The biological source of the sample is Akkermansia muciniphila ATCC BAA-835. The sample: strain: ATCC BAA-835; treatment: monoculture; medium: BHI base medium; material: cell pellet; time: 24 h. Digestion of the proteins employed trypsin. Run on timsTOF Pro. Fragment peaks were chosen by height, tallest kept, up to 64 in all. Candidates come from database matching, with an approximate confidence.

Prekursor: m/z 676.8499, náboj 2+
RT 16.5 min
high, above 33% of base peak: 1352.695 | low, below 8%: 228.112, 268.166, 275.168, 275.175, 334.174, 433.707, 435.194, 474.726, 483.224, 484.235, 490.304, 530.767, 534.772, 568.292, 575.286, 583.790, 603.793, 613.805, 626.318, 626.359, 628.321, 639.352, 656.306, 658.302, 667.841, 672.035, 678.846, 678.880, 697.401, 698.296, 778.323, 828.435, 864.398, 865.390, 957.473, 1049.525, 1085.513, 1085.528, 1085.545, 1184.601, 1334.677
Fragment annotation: y3 (275.168), y6 (626.359), y7 (697.401), y8 (828.435), y9 (957.473), y10 (1085.545), y11 (1184.601), y12^2+ (628.321), b3 (268.166), b6 (656.306), b8 (864.398), b9^2+ (483.224), b11^2+ (575.286), b12^2+ (603.793), y11-H2O^2+ (583.790), b10-H2O^2+ (530.767), p-H2O^2+ (667.841), p (1352.695)
ID: PAVQEMAHTLAGK (prob. 99%)
Modifications: none
Monoisotopic mass: 1351.6918 Da
Precursor mass error: -4.9 ppm
Explained intensity: 74%
Bond coverage: 12 of 12
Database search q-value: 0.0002
Source protein: Chaperone protein DnaK (dnaK, B2UKV6)
Position in protein: 344-356
Taxon: Akkermansia muciniphila
Termini: one end was not made by the enzyme
Stretches of unproven order: none